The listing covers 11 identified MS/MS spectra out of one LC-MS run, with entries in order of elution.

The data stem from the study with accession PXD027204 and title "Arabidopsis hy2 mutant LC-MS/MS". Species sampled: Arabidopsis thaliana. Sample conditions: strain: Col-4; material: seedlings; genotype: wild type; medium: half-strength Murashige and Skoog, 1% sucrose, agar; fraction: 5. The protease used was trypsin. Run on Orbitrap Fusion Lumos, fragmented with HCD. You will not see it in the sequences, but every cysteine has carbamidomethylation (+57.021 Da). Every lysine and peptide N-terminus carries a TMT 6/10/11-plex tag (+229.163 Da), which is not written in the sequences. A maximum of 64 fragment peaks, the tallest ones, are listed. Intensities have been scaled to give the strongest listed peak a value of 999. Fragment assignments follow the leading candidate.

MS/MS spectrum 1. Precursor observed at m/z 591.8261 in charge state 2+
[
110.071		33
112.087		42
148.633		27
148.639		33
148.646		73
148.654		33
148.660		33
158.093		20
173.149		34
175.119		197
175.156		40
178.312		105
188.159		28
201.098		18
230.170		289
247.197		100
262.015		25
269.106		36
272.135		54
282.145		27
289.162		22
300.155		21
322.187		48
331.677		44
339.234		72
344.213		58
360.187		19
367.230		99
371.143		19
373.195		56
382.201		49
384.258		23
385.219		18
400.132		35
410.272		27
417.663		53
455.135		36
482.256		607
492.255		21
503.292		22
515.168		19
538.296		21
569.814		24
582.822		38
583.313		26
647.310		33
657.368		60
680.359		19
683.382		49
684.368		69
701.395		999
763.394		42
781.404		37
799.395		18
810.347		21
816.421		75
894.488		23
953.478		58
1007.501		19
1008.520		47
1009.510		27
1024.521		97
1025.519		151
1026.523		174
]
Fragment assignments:
110.07  immonium H
112.09  immonium R-NH3
158.09  y1-NH3
175.12  y1
230.17  whole tag
272.14  y2-NH3
282.15  internal-PTT-H2O
289.16  y2
300.16  internal-PTT
331.68  b4-H2O++
339.23  a1
367.23  b1
382.20  b5-H2O++
385.22  y3-NH3
482.26  b2
503.29  y4
582.82  precursor-H2O++
583.31  precursor-NH3++
680.36  b4
683.38  y6-H2O
684.37  y6-NH3
701.40  y6
763.39  b5-H2O
781.40  b5
799.40  y7-NH3
816.42  y7
894.49  b6
Sequence: HDPTTLNR
Match probability: 0.99
Error: +1.8 ppm; Matched intensity: 63%; Neutral mass: 1181.638 Da; Residues whose order the peaks leave open: P3-T4

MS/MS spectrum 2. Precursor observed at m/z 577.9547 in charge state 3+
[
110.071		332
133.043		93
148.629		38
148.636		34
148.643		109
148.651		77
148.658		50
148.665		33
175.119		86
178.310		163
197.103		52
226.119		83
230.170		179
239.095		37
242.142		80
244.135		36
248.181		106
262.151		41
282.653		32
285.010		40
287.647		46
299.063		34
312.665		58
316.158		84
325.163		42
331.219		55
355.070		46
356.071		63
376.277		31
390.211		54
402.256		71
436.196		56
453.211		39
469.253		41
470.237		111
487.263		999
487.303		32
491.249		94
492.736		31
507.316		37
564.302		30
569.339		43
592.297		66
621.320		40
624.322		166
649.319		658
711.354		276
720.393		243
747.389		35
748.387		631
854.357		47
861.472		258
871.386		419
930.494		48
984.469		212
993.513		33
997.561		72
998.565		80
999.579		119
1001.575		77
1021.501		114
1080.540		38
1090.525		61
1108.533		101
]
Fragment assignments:
110.07  immonium H
133.04  immonium C(cam)
175.12  y1
226.12  internal-PQ
230.17  whole tag
244.14  y4++
262.15  y2
312.67  y5++
331.22  b1
390.21  y3
436.20  y7++
469.25  y4-H2O
470.24  y4-NH3
487.26  y4
491.25  b2
492.74  y8++
564.30  a3
592.30  b3
621.32  a4
624.32  y5
649.32  b4
711.35  y6
720.39  a5
748.39  b5
854.36  y7-NH3
861.47  b6
871.39  y7
984.47  y8
993.51  a7
1021.50  b7
1080.54  a8
1090.53  b8-H2O
1108.53  b8
Sequence: TCTGVLCSHPQSR
Match probability: 0.99
Error: +1.6 ppm; Matched intensity: 76%; Protein: ABC transporter F family member 1 (ABCF1, Q9FJH6); Neutral mass: 1730.842 Da; Residues whose order the peaks leave open: none

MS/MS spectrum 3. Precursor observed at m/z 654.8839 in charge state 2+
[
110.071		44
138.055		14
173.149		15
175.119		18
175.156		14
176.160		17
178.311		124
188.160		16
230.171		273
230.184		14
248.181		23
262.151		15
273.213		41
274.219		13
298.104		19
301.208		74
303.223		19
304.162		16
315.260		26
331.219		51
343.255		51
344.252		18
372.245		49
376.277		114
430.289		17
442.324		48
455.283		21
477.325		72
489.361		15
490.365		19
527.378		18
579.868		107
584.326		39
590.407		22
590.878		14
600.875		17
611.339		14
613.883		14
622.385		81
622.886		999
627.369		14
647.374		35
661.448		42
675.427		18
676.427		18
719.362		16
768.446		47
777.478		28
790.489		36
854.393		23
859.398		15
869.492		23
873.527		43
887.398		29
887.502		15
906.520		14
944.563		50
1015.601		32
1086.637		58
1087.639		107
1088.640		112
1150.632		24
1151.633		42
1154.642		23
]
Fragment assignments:
230.17  whole tag
273.21  a1
301.21  b1
344.25  a2
372.25  b2
376.28  y1
455.28  b3-CH4SO
477.33  y2
584.33  b4-CH4SO
590.41  y3
622.89  precursor-CH4SO++
661.45  y4
719.36  b5
768.45  b6-CH4SO
790.49  y5
869.49  b7-CH4SO
873.53  y6-CH4SO
944.56  y7-CH4SO
Sequence: AAM(ox)EAITK
Match probability: 0.90
Error: +0.6 ppm; Matched intensity: 57%; Neutral mass: 1307.753 Da; Residues whose order the peaks leave open: none

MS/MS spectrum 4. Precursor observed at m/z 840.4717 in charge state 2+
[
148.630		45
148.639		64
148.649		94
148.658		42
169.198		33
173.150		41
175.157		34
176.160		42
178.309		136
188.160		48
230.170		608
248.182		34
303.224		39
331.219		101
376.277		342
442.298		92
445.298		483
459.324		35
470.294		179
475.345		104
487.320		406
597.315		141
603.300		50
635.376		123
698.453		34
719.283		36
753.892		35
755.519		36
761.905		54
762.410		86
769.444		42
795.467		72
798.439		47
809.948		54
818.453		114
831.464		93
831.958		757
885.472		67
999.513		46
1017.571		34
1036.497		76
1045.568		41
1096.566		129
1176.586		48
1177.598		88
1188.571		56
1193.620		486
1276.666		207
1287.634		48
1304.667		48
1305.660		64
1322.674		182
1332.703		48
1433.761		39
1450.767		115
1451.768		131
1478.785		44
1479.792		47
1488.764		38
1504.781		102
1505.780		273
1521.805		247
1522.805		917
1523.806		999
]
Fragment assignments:
230.17  whole tag
303.22  a1
331.22  b1
376.28  y1
459.32  a2
470.29  b2-NH3
475.35  y2
487.32  b2
597.32  y8++
603.30  b8++
635.38  y3
719.28  internal-PPNSYC
795.47  b5
798.44  y4
831.46  precursor-H2O++
831.96  precursor-NH3++
885.47  y5
999.51  y6
1017.57  a7
1045.57  b7
1096.57  y7
1176.59  y8-NH3
1188.57  b8-NH3
1193.62  y8
1276.67  a9
1287.63  b9-NH3
1304.67  b9
1305.66  b9 isotope
1332.70  y9-NH3
Sequence: TRPPNSYCVK
Match probability: 0.99
Error: +3.4 ppm; Matched intensity: 47%; Neutral mass: 1678.929 Da; Residues whose order the peaks leave open: none

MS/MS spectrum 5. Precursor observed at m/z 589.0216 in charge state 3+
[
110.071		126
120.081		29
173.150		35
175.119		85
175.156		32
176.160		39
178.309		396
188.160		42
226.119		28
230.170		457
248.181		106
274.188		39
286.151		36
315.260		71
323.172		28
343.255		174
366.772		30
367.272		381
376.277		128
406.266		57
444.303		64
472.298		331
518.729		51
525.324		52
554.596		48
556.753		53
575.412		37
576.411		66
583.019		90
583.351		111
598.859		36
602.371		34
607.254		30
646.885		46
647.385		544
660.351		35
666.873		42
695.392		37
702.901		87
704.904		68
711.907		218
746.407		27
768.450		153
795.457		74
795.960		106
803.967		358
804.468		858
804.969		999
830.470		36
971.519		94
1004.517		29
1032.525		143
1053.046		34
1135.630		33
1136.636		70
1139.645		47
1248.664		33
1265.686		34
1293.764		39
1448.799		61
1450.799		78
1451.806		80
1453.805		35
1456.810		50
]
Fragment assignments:
120.08  immonium F
230.17  whole tag
315.26  a1
343.26  b1
367.27  y2++
376.28  y1
444.30  a2
472.30  b2
525.32  y5++
583.02  precursor-H2O+++
583.35  precursor-NH3+++
598.86  y6++
647.39  y7++
695.39  b8++
702.90  y8-H2O++
711.91  y8++
830.47  b5
1032.53  b7
1293.76  y7
Sequence: IEPFNSDKK
Match probability: 0.99
Error: +2.2 ppm; Matched intensity: 39%; Neutral mass: 1764.043 Da; Residues whose order the peaks leave open: S6-D7

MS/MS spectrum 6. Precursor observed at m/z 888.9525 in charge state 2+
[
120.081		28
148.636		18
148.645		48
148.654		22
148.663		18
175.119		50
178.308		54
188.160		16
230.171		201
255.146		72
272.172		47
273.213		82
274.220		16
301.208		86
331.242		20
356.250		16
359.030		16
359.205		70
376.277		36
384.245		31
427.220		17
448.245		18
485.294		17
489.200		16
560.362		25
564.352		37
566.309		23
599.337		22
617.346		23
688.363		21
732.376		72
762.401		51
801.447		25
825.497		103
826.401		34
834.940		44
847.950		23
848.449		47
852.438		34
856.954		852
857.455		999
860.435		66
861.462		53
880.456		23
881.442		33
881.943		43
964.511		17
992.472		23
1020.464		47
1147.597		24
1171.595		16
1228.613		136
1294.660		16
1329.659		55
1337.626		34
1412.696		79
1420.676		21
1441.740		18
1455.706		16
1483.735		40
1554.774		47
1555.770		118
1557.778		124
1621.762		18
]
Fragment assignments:
120.08  immonium F
175.12  y1
230.17  whole tag
255.15  y2-NH3
272.17  y2
273.21  a1
301.21  b1
384.25  b2-CH4SO
448.25  b2
485.29  b3-CH4SO
566.31  y4
599.34  b5-CH4SO
762.40  b6-CH4SO
826.40  b6
852.44  y7
856.95  precursor-CH4SO++
857.46  precursor-CH4SO++ isotope
861.46  b7-CH4SO
1147.60  b10-CH4SO
1171.60  y10
1228.61  y11
1294.66  b11-CH4SO
1329.66  y12
1412.70  y13-CH4SO
1441.74  b12-CH4SO
Sequence: AM(ox)TGGYVGQTFFPR
Match probability: 0.99
Error: +2.1 ppm; Matched intensity: 67%; Protein: NEDD8-conjugating enzyme Ubc12 (RCE1, Q9SDY5); Neutral mass: 1775.890 Da; Residues whose order the peaks leave open: G5-Y6, G8-T10

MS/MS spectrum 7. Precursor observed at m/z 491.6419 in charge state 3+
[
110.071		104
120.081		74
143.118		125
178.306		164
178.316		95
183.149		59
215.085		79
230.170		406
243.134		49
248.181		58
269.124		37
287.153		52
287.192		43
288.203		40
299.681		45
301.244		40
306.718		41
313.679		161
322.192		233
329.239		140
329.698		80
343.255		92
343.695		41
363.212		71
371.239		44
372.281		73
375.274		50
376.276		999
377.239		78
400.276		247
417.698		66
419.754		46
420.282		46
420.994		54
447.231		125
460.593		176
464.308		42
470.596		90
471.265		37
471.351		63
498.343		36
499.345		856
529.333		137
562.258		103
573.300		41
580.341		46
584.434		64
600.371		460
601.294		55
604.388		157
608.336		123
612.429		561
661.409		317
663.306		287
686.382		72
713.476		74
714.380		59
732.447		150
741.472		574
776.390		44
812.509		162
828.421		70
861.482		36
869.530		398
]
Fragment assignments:
230.17  whole tag
243.13  internal-IE
287.19  b1
372.28  a2
376.28  y1
400.28  b2
471.35  a3
499.35  b3
584.43  a4
604.39  y3
612.43  b4
661.41  y4
713.48  a5
732.45  y5
741.47  b5
812.51  b6
861.48  y6
869.53  b7
Sequence: GIVIEAGLDK
Match probability: 0.99
Error: +1.6 ppm; Matched intensity: 55%; Neutral mass: 1471.904 Da; Residues whose order the peaks leave open: L8-D9

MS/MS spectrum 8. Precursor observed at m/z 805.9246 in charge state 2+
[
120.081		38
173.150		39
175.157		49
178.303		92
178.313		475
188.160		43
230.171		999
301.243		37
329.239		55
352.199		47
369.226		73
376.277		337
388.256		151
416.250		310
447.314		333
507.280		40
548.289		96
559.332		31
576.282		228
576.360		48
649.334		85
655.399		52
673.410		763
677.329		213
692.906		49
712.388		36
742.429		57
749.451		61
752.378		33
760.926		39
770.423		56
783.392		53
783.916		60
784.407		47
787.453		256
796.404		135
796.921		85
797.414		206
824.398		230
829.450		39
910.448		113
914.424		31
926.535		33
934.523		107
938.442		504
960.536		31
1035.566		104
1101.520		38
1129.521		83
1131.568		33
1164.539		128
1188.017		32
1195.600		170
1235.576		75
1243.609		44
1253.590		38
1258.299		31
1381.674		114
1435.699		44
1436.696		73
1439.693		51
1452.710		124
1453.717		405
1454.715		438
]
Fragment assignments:
120.08  immonium F
230.17  whole tag
376.28  y1
388.26  a1
416.25  b1
447.31  y2
548.29  a2
559.33  y3-NH3
576.28  b2
576.36  y3
649.33  a3
655.40  y4-H2O
673.41  y4
677.33  b3
770.42  y5-NH3
787.45  y5
796.40  a4
796.92  precursor-H2O++
797.41  precursor-NH3++
824.40  b4
910.45  a5
934.52  y6
938.44  b5
1035.57  y7
1164.54  b7
1195.60  y8
1235.58  b8
Sequence: WCTFNPEAK
Match probability: 0.99
Error: +1.1 ppm; Matched intensity: 66%; Neutral mass: 1609.835 Da; Residues whose order the peaks leave open: none
Probable co-eluting peptide: GGYFEMTNLPPR/2 at m/z 805.92, with y3 369.23, b3 507.28, b5 783.39, b6 914.42, b8 1129.52

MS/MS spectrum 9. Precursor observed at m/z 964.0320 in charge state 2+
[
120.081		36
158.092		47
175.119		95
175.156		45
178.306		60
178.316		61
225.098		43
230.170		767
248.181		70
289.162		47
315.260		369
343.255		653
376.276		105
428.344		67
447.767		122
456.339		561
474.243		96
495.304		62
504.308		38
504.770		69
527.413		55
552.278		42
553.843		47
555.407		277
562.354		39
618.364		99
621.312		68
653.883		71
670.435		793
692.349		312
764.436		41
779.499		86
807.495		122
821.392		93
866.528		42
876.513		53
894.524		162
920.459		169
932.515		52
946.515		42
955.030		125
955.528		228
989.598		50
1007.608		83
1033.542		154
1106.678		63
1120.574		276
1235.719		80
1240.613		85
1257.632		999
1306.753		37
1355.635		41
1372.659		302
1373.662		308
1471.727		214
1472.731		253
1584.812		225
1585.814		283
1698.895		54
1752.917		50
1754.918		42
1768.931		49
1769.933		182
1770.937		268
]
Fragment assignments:
120.08  immonium F
158.09  y1-NH3
175.12  y1
225.10  internal-HS
230.17  whole tag
289.16  y3
315.26  a1
343.26  b1
428.34  a2
456.34  b2
474.24  y5
527.41  a3
552.28  y11-NH3++
553.84  b8++
555.41  b3
618.36  b9++
621.31  y6
653.88  b10++
670.44  b4
692.35  y7
779.50  a5
807.50  b5
821.39  y8
866.53  a6
876.51  b6-H2O
894.52  b6
920.46  y9
955.03  precursor-H2O++
955.53  precursor-NH3++
989.60  b7-H2O
1007.61  b7
1033.54  y10
1106.68  b8
1120.57  y11
1235.72  b9
1240.61  y12-NH3
1257.63  y12
1306.75  b10
1355.64  y13-NH3
1372.66  y13
1373.66  y13 isotope
1471.73  y14
1472.73  y14 isotope
1584.81  y15
1585.81  y15 isotope
Sequence: ILVDHSIVEAFGQGGR
Match probability: 0.99
Error: -1.6 ppm; Matched intensity: 86%; Neutral mass: 1926.049 Da; Residues whose order the peaks leave open: G12-Q13

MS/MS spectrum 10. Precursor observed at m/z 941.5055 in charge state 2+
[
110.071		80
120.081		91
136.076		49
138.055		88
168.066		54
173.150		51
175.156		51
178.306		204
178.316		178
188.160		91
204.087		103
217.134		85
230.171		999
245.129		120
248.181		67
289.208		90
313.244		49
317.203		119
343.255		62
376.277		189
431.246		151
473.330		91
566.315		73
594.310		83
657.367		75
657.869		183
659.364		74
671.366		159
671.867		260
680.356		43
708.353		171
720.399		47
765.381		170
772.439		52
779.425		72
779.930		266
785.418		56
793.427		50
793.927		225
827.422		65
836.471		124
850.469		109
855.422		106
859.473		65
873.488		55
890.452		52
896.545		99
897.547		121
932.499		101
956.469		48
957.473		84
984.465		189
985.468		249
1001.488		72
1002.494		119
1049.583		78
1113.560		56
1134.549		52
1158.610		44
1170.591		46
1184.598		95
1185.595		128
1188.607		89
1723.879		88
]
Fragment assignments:
230.17  whole tag
376.28  y1
890.45  b6
932.50  precursor-H2O++
1049.58  y8
Sequence: MEETIGVISGMEK
Match probability: 0.90
Error: -1.5 ppm; Matched intensity: 19%; Neutral mass: 1880.996 Da; Residues whose order the peaks leave open: M1-I5, V7-E12

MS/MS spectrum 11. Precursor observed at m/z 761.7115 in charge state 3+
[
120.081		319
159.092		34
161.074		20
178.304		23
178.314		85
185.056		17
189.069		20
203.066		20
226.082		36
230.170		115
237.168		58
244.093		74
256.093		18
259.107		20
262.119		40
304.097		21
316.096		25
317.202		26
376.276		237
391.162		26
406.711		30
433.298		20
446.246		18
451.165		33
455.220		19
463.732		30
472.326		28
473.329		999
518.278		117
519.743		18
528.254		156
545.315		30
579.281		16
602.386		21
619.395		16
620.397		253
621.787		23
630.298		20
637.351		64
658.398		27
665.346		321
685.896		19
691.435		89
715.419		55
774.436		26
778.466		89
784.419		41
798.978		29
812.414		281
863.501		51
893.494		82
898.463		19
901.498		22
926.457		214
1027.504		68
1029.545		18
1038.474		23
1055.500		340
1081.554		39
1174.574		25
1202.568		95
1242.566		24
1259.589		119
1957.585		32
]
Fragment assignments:
120.08  immonium F
161.07  internal-GM-CO
185.06  internal-DS-H2O
189.07  internal-GM
203.07  internal-DS
226.08  internal-NE-H2O
230.17  whole tag
237.17  y2++
244.09  internal-NE
262.12  internal-NF
304.10  internal-GMD
317.20  b1
376.28  y1
391.16  internal-FNE
451.17  internal-FGMD
473.33  y2
518.28  b3
602.39  y3-H2O
620.40  y3
637.35  a4
665.35  b4
691.44  y4
778.47  y5
784.42  a5
812.41  b5
893.49  y6
898.46  a6
926.46  b6
1027.50  a7
1038.47  b7-NH3
1055.50  b7
1081.55  y8
1174.57  a8
1202.57  b8
1242.57  b9-NH3
1259.59  b9
Sequence: SSNFFNEFGMDSAFPK
Match probability: 0.99
Error: +1.9 ppm; Matched intensity: 83%; Neutral mass: 2282.113 Da; Residues whose order the peaks leave open: S2-N3
Probable co-eluting peptide: TDVIGWQNIELISDRPLETM(ox)LK/4 at m/z 762.17, with b2 446.25, b3 545.32, b4 658.40, b5 715.42, b6 901.50